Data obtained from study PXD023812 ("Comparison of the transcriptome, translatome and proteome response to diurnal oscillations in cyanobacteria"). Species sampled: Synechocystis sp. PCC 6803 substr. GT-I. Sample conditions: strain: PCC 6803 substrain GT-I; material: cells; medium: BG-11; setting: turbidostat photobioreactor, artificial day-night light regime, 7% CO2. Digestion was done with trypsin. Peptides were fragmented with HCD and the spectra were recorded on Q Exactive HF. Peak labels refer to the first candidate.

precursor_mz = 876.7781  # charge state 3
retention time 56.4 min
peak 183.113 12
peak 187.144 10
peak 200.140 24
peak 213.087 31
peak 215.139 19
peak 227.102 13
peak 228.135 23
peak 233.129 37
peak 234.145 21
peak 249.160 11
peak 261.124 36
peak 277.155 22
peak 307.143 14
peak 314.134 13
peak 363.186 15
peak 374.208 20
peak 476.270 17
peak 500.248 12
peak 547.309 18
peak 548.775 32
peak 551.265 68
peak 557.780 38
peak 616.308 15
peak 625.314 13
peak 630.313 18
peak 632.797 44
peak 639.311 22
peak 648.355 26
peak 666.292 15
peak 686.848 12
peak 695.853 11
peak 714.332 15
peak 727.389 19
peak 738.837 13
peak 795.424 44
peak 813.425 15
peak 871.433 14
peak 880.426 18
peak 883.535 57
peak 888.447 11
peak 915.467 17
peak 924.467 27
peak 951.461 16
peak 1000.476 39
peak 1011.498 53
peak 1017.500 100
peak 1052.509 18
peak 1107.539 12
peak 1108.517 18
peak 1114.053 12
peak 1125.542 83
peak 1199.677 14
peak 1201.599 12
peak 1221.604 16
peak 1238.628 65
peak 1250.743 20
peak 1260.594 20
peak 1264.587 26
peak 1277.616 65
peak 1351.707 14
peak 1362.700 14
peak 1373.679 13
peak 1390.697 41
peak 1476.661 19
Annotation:
234.145: y2
363.186: y3
476.270: y4
547.309: y5
648.355: y6
795.424: y7
924.467: y8
1011.498: y9
1125.542: y10
1238.628: y11
1351.707: y12
228.135: b2
1017.500: b8
557.780: b9++
1277.616: b10
639.311: b10++
1390.697: b11
695.853: b11++
1107.539: y10-H2O
1108.517: y10-NH3
1221.604: y11-NH3
871.433: b7-NH3
1000.476: b8-NH3
500.248: b8-H2O++
548.775: b9-H2O++
1260.594: b10-NH3
1373.679: b11-NH3
686.848: b11-H2O++
200.140: a2
1362.700: a11
227.102: int(EP)
233.129: int(PY-CO)
249.160: int(YI-CO)
261.124: int(PY)
277.155: int(YI)
374.208: int(PYI)
Suggested sequence: QVFERDLEPYIINSEFTALESK
Assignment confidence: firm, 99%
Chemical formula: C119H182N28O39 | Calculated mass: 2627.3119 Da | Backbone bonds with an ion: 14 of 21 | Source protein: Phycobiliprotein ApcE (apcE, Q55544) | Protein positions: 745-766 | Measured neutral mass: 2627.312 Da | Stretches of unproven order: Q1-V2, F3-E8, S21-K22